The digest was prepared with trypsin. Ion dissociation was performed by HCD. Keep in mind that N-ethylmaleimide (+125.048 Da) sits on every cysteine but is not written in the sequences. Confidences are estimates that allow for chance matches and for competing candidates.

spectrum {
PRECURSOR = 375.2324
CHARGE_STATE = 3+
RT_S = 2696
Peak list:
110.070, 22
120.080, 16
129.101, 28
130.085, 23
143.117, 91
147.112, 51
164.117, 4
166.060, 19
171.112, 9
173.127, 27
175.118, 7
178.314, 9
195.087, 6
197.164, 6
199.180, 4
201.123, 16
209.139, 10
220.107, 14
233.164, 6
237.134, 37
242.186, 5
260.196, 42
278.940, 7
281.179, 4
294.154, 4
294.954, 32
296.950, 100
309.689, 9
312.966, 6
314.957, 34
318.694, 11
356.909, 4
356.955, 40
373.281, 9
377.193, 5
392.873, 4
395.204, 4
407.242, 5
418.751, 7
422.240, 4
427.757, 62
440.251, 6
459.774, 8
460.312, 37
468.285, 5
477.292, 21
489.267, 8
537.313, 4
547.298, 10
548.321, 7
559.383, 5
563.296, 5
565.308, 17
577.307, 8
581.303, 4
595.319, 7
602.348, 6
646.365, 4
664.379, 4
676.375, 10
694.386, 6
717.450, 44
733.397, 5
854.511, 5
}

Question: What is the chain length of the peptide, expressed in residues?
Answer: 11 residues long.

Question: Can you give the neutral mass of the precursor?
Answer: Mass (neutral) 1122.675 Da, computed as (m/z − 1.00728) × 3.

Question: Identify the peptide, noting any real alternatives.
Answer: GLVHGTVSIIK - almost certain

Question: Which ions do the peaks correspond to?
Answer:
- 143.117: a2
- 427.757: y8^2+
- 147.112: y1
- 717.450: y7
- 260.196: y2
- 237.134: internal VH
- 460.312: y4
- 129.101: y1-H2O
- 173.127: internal TV-CO
- 130.085: y1-NH3
- 110.070: imm H
- 477.292: y9^2+
- 565.308: b6
- 201.123: internal TV
- 547.298: b6-H2O
- 209.139: internal VH-CO
- 373.281: y3
- 171.112: b2
- 418.751: y8-H2O^2+
- 195.087: internal HG
- 559.383: y5
- 242.186: a3
- 468.285: y9-H2O^2+
- 733.397: b8-H2O
- 854.511: y8
- 407.242: b4
- 395.204: internal VHGT
- 646.365: b7-H2O
- 294.154: internal VHG
- 537.313: a6
- 664.379: b7

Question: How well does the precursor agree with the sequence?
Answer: Computed m/z 375.2326, giving -0.6 ppm error.

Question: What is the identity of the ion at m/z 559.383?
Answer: The signal at m/z 559.383 corresponds to y5, namely the last 5 residues (VSIIK), charge 1+.

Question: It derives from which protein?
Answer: BY PROTMAP: gi|342319466|gb|EGU11414.1| DUF89 domain-containing protein [Rhodotorula glutinis ATCC 204091] (FGENESH: predicted gene_13.68, A0A0K3CNW3, Rhodotorula toruloides), residues 183 to 193 (shared; other genes: 2).

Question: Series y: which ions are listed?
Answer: y1, y2, y3, y4, y5, y7, y8 and y9.